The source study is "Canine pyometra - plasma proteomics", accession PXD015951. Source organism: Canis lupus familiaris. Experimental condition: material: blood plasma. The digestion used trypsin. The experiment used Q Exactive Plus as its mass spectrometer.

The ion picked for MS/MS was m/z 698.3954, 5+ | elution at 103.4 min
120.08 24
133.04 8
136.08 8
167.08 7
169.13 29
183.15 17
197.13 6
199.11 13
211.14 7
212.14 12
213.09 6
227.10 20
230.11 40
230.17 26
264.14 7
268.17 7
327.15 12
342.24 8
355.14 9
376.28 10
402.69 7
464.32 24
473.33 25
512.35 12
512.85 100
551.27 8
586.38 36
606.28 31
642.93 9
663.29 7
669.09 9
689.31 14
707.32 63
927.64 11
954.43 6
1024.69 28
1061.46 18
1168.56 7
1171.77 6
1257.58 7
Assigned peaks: [(376.28, "y1 +K[TMT6plex]"), (473.33, "y2 +P"), (927.64, "y4 +PK[TMT6plex]"), (464.32, "y4++"), (1024.69, "y5 +P"), (512.85, "y5++"), (342.24, "y5+++"), (1171.77, "y6 +F"), (586.38, "y6++"), (642.93, "y7++ +I"), (669.09, "y15+++"), (606.28, "b3 +[TMT6plex]-C[Carbamidomethyl]TD"), (707.32, "b4 +T"), (1061.46, "b7 +PPC[Carbamidomethyl]"), (1257.58, "b9 +PV"), (689.31, "b4-H2O"), (169.13, "int(PV-CO)"), (183.15, "int(PL-CO)"), (197.13, "int(PV)"), (199.11, "int(TP)"), (211.14, "int(PL)"), (227.10, "int(PE)"), (268.17, "int(PLG)"), (355.14, "int(PPC[Carbamidomethyl])"), (120.08, "immonium F"), (133.04, "immonium C(cam)"), (230.17, "cleaved tag")]
Ranked matches:
#1 [TMT6plex]-C[Carbamidomethyl]TDTPPC[Carbamidomethyl]PVPEPLGGPSVLIFPPK[TMT6plex]PK[TMT6plex] (0.90)
Share of listed intensity explained: 80% | Cleavages seen: 11 of 25 | Stretches of unproven order: C1-D3, P5-C7, P8-V9, P10-E11, P12-L19, P23-K24